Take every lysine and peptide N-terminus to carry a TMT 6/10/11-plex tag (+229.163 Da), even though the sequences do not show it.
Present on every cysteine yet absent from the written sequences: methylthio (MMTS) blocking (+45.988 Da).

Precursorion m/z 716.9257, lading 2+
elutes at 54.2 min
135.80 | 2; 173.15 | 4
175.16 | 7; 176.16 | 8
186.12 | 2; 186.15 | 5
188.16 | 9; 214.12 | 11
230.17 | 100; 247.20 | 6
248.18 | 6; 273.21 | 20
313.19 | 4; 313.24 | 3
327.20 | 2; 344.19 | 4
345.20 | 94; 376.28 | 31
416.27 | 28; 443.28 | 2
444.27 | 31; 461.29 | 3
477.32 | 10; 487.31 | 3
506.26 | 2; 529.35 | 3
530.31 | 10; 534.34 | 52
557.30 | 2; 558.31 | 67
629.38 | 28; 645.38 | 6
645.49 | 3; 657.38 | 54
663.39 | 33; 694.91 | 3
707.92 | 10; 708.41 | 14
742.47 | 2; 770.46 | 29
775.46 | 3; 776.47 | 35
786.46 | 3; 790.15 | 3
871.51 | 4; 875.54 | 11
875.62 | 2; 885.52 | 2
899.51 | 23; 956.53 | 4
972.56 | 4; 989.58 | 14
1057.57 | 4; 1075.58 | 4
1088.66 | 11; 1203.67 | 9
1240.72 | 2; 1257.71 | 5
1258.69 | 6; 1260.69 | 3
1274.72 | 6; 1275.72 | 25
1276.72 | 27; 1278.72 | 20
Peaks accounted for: 376.28 = y1; 477.32 = y2; 534.34 = y3; 663.39 = y4; 776.47 = y5; 875.54 = y6; 989.58 = y7; 1088.66 = y8; 345.20 = b1; 444.27 = b2; 558.31 = b3; 657.38 = b4; 770.46 = b5; 899.51 = b6; 956.53 = b7; 1057.57 = b8; 645.38 = y4-H2O; 972.56 = y7-NH3; 416.27 = a2; 530.31 = a3; 629.38 = a4; 742.47 = a5; 871.51 = a6; 707.92 = prec-H2O(2+); 708.41 = prec-NH3(2+); 186.12 = internal VN-CO; 214.12 = internal VN; 313.19 = internal VNV; 327.20 = internal NVL; 230.17 = intact tag
Ranked matches:
#1 DVNVLEGTK | 0.99
Modified residues: only the fixed ones
Molecular formula: C57[13C]8H111N13[15N]2O20
Matched intensity: 77%
Bonds covered: 8 of 8
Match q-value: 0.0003
Source protein: Titin (Q28633)
Species: Oryctolagus cuniculus

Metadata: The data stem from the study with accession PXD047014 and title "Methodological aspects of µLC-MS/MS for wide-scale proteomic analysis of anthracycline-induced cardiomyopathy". The sample was prepared from Oryctolagus cuniculus. Sample conditions: strain: New Zealand White; material: left ventricular myocardium; tmt channels: daunorubicin-treated and saline control, 3 animals each. Protease: trypsin. The instrument was Q Exactive, and the fragmentation method was HCD.